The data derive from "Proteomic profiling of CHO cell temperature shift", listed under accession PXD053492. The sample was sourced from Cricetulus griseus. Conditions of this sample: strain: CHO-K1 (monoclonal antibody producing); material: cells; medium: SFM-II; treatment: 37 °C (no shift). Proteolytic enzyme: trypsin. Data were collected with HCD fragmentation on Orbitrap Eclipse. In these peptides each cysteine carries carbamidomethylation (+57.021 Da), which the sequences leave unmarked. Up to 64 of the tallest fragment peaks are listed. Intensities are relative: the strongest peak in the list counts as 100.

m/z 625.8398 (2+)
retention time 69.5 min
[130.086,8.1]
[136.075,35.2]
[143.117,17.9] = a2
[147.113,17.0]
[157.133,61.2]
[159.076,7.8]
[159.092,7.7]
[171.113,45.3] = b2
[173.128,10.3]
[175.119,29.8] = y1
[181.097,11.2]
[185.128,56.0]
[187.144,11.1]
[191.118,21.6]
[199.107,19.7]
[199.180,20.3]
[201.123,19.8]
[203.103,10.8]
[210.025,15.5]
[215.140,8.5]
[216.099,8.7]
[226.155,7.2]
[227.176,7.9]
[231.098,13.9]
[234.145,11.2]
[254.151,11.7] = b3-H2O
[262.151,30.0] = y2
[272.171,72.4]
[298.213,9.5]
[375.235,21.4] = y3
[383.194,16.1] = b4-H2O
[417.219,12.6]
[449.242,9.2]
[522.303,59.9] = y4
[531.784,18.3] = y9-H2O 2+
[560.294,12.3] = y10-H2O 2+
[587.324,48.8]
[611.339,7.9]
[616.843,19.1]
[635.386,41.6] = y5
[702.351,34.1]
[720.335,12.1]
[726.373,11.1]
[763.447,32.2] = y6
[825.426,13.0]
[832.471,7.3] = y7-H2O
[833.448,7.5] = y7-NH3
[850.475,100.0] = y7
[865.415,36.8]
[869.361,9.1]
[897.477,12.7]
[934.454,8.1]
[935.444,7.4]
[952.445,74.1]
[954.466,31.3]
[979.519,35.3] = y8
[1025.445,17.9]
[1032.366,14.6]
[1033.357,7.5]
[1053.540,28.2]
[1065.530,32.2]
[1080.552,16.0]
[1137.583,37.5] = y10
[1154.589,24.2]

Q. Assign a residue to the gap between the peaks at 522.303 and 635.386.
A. The gap comes to 113.083. The residue that fits is leucine or isoleucine (L/I), residue mass 113.084.

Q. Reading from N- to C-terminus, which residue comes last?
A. R, that is, arginine.

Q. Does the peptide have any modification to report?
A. No.

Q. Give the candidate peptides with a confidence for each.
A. LGTESQIFISR
Chance of being right: 99%
Runners-up: n/a

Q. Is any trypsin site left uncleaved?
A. No missed cleavages.

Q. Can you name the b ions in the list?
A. b2.